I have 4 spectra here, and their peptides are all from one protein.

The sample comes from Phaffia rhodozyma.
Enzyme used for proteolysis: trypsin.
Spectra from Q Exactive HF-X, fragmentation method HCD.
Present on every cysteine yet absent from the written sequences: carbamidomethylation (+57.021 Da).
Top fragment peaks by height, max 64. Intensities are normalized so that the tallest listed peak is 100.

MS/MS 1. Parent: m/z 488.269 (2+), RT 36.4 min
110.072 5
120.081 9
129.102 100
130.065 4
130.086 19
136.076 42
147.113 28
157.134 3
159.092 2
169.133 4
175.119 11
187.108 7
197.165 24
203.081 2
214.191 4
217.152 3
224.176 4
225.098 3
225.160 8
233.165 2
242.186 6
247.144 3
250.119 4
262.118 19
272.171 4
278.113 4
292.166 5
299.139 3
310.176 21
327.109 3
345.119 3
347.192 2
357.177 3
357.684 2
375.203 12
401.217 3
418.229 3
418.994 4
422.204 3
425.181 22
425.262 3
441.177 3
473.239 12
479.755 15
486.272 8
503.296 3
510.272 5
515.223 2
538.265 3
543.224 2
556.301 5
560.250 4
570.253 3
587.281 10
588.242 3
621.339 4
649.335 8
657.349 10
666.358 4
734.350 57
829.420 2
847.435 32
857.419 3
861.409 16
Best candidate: KIFNYYK
Reliability: 0.99
Also possible: none found
Annotation: y1 at 147.113 | y2 at 310.176 | y3 at 473.239 | y4 at 587.281 | y5 at 734.350 | y6 at 847.435 | b2 at 242.186 | b4 at 503.296 | b5 at 666.358 | b6 at 829.420 | y1-H2O at 129.102 | y1-NH3 at 130.086 | y2-H2O at 292.166 | y4-NH3 at 570.253 | b2-H2O at 224.176 | b2-NH3 at 225.160 | b4-NH3 at 486.272 | b5-NH3 at 649.335 | a2 at 214.191 | prec-NH3 2+ at 479.755 | int. NY-CO at 250.119 | int. FN at 262.118 | int. NY at 278.113 | int. IFN at 375.203 | int. FNY at 425.181 | int. NYY at 441.177 | int. IFNY at 538.265 | int. FNYY at 588.242 | Imm-F at 120.081 | Imm-Y at 136.076

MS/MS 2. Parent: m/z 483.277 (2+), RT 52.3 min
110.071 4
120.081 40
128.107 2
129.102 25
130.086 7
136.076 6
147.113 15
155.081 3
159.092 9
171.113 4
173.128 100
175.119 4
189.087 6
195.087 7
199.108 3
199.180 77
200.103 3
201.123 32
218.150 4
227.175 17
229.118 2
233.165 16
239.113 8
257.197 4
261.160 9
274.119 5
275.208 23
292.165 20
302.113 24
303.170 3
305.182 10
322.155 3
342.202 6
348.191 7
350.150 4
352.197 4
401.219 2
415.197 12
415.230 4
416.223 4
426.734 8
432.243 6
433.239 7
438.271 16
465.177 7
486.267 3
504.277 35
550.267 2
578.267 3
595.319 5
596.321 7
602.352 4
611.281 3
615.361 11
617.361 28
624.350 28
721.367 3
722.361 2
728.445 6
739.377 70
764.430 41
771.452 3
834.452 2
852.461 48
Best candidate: ILDWYKK
Reliability: 0.99
Also possible: none found
Annotation: y1 at 147.113 | y2 at 275.208 | y3 at 438.271 | y4 at 624.350 | y5 at 739.377 | y6 at 852.461 | y6 2+ at 426.734 | b2 at 227.175 | b3 at 342.202 | y1-H2O at 129.102 | y1-NH3 at 130.086 | y2-H2O at 257.197 | y5-H2O at 721.367 | y6-H2O at 834.452 | b6-H2O 2+ at 401.219 | a2 at 199.180 | int. LDW at 415.197 | int. DWY at 465.177 | Imm-Y at 136.076 | Imm-W at 159.092

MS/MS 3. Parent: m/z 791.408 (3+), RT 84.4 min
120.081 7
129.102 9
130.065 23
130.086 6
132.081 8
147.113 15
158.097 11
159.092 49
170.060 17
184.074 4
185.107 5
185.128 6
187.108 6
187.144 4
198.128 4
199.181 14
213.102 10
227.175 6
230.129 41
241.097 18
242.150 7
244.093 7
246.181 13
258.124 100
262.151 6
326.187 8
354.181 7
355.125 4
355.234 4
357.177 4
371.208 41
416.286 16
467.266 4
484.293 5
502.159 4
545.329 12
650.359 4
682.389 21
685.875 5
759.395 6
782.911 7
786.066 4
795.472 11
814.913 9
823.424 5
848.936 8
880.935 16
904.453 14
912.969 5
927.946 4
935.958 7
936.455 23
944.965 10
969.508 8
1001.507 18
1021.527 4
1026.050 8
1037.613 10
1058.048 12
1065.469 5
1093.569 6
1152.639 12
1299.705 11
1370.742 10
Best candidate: WALLQDQM[Oxidation]AFDK[GG]LHEGIVK
Reliability: 0.99
Also possible: none found
Annotation: y1 at 147.113 | y2 at 246.181 | y4 at 416.286 | y5 at 545.329 | y6 at 682.389 | y7 at 795.472 | y8 at 1037.613 | y9 at 1152.639 | y10 at 1299.705 | y10 2+ at 650.359 | y11 at 1370.742 | y11 2+ at 685.875 | y12 2+ at 759.395 | y13 2+ at 823.424 | y14 2+ at 880.935 | y15 2+ at 944.965 | y16 2+ at 1001.507 | y17 2+ at 1058.048 | y18 2+ at 1093.569 | b2 at 258.124 | b3 at 371.208 | b4 at 484.293 | y1-H2O at 129.102 | y1-NH3 at 130.086 | y13-NH3 2+ at 814.913 | y14-CH4SO 2+ at 848.936 | y15-CH4SO 2+ at 912.969 | y15-H2O 2+ at 935.958 | y15-NH3 2+ at 936.455 | y16-CH4SO 2+ at 969.508 | y17-CH4SO 2+ at 1026.050 | a2 at 230.129 | int. AL at 185.128 | int. LL-CO at 199.181 | int. LL at 227.175 | int. LQ at 242.150 | int. QD at 244.093 | int. LLQ at 355.234 | int. LQD at 357.177 | Imm-F at 120.081 | Imm-W at 159.092

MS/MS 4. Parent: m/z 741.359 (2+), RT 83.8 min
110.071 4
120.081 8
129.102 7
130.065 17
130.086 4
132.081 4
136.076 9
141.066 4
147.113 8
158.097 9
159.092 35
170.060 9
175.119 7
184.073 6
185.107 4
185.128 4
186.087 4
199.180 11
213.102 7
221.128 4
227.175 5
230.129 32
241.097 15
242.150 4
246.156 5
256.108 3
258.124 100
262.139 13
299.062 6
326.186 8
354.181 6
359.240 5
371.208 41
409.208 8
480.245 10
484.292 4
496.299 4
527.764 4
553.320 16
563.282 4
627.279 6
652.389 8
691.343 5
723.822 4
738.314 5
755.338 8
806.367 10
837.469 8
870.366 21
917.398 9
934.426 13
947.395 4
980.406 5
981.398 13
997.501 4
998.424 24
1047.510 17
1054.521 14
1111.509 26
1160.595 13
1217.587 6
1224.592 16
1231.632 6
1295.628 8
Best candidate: WALLQDQM[Oxidation]AFDK
Reliability: 0.99
Also possible: none found
Annotation: y1 at 147.113 | y2 at 262.139 | y3 at 409.208 | y4 at 480.245 | y5 at 627.279 | y6 at 755.338 | y7 at 870.366 | y8 at 998.424 | y9 at 1111.509 | y10 at 1224.592 | y11 at 1295.628 | b2 at 258.124 | b3 at 371.208 | b4 at 484.292 | y1-H2O at 129.102 | y1-NH3 at 130.086 | y5-CH4SO at 563.282 | y6-CH4SO at 691.343 | y6-NH3 at 738.314 | y7-CH4SO at 806.367 | y8-CH4SO at 934.426 | y8-H2O at 980.406 | y8-NH3 at 981.398 | y9-CH4SO at 1047.510 | y10-CH4SO at 1160.595 | y11-CH4SO at 1231.632 | a2 at 230.129 | int. AL at 185.128 | int. LL-CO at 199.180 | int. LL at 227.175 | int. LQ at 242.150 | Imm-F at 120.081 | Imm-W at 159.092

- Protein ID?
  Transaldolase (A0A0F7SQE1).

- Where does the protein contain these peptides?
  ILDWYKK (184-190), KIFNYYK (209-215), WALLQDQMAFDK (289-300), WALLQDQMAFDKLHEGIVK (289-307).

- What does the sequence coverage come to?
  Of 324 residues, they cover 33 (10%).